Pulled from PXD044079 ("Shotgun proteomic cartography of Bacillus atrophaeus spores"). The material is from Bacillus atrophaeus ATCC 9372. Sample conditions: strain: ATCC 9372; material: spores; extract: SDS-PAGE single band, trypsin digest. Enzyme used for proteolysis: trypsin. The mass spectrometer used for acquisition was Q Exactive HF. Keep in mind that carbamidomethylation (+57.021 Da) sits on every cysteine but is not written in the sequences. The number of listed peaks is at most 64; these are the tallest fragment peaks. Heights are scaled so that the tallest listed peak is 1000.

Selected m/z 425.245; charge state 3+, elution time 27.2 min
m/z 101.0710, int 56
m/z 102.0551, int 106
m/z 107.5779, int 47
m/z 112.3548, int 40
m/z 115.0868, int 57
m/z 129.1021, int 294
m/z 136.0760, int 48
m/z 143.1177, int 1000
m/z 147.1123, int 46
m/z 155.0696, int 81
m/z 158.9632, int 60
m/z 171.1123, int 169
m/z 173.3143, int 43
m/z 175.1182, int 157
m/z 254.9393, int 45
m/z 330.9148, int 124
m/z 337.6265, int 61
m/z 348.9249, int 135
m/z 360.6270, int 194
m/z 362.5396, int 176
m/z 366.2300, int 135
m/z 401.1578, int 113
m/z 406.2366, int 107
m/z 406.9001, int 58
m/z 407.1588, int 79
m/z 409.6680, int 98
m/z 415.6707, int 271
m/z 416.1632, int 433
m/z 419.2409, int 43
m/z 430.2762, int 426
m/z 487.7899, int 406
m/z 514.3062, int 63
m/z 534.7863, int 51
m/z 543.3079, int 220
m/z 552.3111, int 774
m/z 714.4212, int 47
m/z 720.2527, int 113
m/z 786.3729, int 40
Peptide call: GLEDKTVTVRR
Estimated confidence: secure
Alternatives: -
Modifications: none | Molecular formula: C53H96N18O18 | Theoretical neutral mass: 1272.7150 Da | Explained intensity: 57% | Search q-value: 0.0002 | From protein: Lyase (BATR1942_08790, A0ABM5LXT6) | Position in protein: 273-283 | Taxon: Bacillus atrophaeus | Observed mass: 1272.713 Da | Order not shown by the fragments: T6-R10
Fragment matches:
* 102.0551 = immonium E
* 143.1177 = a_2
* 171.1123 = b_2
* 175.1182 = y_1
* 366.2300 = y_6^2
* 406.2366 = y_10^3
* 419.2409 = precursor-18^3
* 430.2762 = y_7^2
* 487.7899 = y_8^2
* 514.3062 = y_4-17
* 543.3079 = y_9-18^2
* 552.3111 = y_9^2
* 714.4212 = y_6-17